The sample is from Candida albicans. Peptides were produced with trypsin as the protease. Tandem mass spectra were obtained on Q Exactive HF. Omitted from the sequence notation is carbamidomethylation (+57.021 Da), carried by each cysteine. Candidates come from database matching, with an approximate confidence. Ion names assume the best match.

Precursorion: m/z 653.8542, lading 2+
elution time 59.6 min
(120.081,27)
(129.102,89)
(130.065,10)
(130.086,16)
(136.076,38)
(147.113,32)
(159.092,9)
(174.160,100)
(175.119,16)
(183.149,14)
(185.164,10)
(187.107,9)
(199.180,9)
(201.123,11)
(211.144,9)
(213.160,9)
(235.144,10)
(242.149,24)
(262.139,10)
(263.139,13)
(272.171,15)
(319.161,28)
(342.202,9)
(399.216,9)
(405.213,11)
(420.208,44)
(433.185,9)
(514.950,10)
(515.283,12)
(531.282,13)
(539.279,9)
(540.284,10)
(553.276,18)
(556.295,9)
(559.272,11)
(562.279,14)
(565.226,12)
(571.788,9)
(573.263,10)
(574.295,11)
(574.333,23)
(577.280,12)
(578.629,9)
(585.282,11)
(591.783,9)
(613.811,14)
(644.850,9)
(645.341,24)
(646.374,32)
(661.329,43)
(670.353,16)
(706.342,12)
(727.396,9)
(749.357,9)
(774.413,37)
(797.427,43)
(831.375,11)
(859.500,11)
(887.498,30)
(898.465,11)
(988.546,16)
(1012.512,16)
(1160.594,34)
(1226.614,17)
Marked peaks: y1 +K at 147.113, y2 +D at 262.139, y3 +G at 319.161, y4 +T at 420.208, y6 +LI at 646.374, b5 at 661.329, b6 +L at 774.413, b7 +I at 887.498, b8 +T at 988.546, b10 +GD at 1160.594, y1-H2O at 129.102, y1-NH3 at 130.086, y5-H2O at 515.283, a7 at 859.500, p-H2O^2+ at 644.850, p-NH3^2+ at 645.341, internal DLI at 342.202, imm F at 120.081
Possible sequences:
* REIFDLITGDK: firm
PTMs: none
Molecular formula: C58H95N15O19
Calculated mass: 1305.6929 Da
Backbone bonds with an ion: 6 of 10
From protein: Glucosamine/galactosamine-6-phosphate isomerase domain-containing protein (CAALFM_C209970CA, Q59YH1)
Residues: 171-181
Protein's organism: Candida albicans
Observed mass: 1305.694 Da
Order not fixed by the main ion series: R1-D5
Probably co-isolated: AGIYVILDVNTPHSSITR (3+, m/z 652.69): y1 at 175.119, b3 at 242.149, b4 at 405.213, y7 at 797.427, y9 at 1012.512, y11 at 1226.614